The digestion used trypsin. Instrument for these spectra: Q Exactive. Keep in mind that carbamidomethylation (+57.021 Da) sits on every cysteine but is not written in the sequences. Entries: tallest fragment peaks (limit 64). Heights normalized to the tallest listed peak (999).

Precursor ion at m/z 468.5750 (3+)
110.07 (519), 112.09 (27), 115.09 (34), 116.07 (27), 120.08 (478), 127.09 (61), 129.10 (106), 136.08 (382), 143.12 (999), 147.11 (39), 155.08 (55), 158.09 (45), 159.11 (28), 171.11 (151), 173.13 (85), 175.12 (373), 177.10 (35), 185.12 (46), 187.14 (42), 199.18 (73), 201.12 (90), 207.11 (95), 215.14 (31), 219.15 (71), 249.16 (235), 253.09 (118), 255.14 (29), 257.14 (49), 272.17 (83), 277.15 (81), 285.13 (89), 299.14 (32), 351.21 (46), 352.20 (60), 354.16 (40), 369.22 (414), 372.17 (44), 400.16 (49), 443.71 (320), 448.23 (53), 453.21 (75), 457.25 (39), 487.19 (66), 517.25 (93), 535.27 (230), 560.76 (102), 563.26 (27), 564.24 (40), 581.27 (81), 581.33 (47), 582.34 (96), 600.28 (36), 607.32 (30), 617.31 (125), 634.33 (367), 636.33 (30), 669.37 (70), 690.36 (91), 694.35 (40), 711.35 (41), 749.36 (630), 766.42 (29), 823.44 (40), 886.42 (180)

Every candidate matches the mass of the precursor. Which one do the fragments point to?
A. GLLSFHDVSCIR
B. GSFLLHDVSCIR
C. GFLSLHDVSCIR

The answer is A. Matched b and y fragment ions: 11 for A, 7 for B and 7 for C.

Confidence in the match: near certain, 99%
Interpreted peaks: 143.12 [a2], 749.36 [y6], 110.07 [imm. H], 120.08 [imm. F], 175.12 [y1], 634.33 [y5], 443.71 [y7^2+], 535.27 [y4], 886.42 [y7], 171.11 [b2], 617.31 [y10^2+], 253.09 [HD internal], 560.76 [y9^2+], 517.25 [y8^2+], 201.12 [LS internal], 285.13 [FH internal], 173.13 [LS-CO internal], 487.19 [SFHD internal], 448.23 [y3], 400.16 [FHD internal], 257.14 [FH-CO internal], 158.09 [y1-NH3], 372.17 [SFH internal], 354.16 [SFH-H2O internal], 112.09 [imm. R-NH3]
Likely interfering peptide: YLFGPGPSNVPPR (3+, m/z 467.58): 272.17 [y2], 277.15 [b2], 369.22 [y3], 582.34 [y5], 669.37 [y6], 766.42 [y7], 823.44 [y8]